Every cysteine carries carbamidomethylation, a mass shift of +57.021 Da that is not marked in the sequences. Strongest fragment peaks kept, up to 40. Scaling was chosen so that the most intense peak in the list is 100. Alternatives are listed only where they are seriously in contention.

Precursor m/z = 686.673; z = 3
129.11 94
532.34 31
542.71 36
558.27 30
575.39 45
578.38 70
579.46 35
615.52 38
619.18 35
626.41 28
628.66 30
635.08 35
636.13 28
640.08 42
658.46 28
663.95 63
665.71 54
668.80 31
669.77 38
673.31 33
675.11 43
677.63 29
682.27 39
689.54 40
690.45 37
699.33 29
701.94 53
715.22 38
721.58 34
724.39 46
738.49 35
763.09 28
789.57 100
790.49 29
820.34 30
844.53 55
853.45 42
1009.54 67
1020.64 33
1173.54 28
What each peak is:
y5 575.39
y6 738.49
y7 853.45
y9 1009.54
b5 578.38
b7 789.57
y11-H2O(2+) 626.41
b6-NH3 658.46
b5 M+1 579.46
b7 M+1 790.49
Best candidate: NRPPIPNPYGVDYSPTDR
Estimated confidence: 0.90
Mods: none | Formula: C91H136N26O29 | Bonds covered: 6 of 17 | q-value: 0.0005 | Protein match: Poly [ADP-ribose] polymerase (TGME49_270840, S8GIX6) | Position in protein: 8-25 | Observed mass: 2056.997 Da | Order not shown by the fragments: N1-I5, P6-N7, P8-Y9, G10-V11, S14-R18

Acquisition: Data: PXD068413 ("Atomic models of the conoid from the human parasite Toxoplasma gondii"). The sample was obtained from Toxoplasma gondii. The proteins were cleaved with trypsin. Recorded on Orbitrap Eclipse. Fragment masses are of low resolution, good to about 0.5 m/z.